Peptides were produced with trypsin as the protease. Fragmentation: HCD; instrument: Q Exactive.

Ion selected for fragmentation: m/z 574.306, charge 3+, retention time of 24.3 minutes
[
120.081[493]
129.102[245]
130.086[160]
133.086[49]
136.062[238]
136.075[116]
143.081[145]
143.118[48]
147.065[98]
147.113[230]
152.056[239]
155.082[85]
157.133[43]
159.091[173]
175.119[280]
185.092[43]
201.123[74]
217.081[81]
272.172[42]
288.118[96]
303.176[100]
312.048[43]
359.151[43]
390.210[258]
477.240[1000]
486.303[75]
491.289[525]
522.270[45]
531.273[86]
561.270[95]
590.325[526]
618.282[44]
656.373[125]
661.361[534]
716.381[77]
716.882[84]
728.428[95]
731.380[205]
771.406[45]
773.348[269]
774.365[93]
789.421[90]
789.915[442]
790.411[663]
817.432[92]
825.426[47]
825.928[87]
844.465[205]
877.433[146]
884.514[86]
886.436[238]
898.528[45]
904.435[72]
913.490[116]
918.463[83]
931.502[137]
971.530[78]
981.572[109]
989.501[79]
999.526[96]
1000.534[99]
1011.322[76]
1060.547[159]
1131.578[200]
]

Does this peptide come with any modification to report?
No modifications to list.

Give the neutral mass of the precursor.
1719.896 Da, where the mass equals 3 times (m/z − 1.00728).

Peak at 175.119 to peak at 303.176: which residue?
The gap amounts to 128.057; the matching residue is glutamine (Q) at residue mass 128.059.

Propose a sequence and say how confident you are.
AAFDRLGLSEALSSQR - 99%

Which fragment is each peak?
120.081 is imm(F); 143.081 is b2; 175.119 is y1; 201.123 is internal LS; 217.081 is internal SE; 288.118 is internal SEA; 303.176 is y2; 390.210 is y3; 477.240 is y4; 561.270 is b5; 590.325 is y5; 661.361 is y6; 716.381 is y13++; 716.882 is y13++ isotope; 731.380 is b7; 789.915 is y14++; 790.411 is y7; 825.426 is y15++; 825.928 is y15++ isotope; 844.465 is b8; 877.433 is y8; 913.490 is b9-H2O; 931.502 is b9; 1060.547 is b10; 1131.578 is b11

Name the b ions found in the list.
b2, b5, b7, b8, b9, b10 and b11.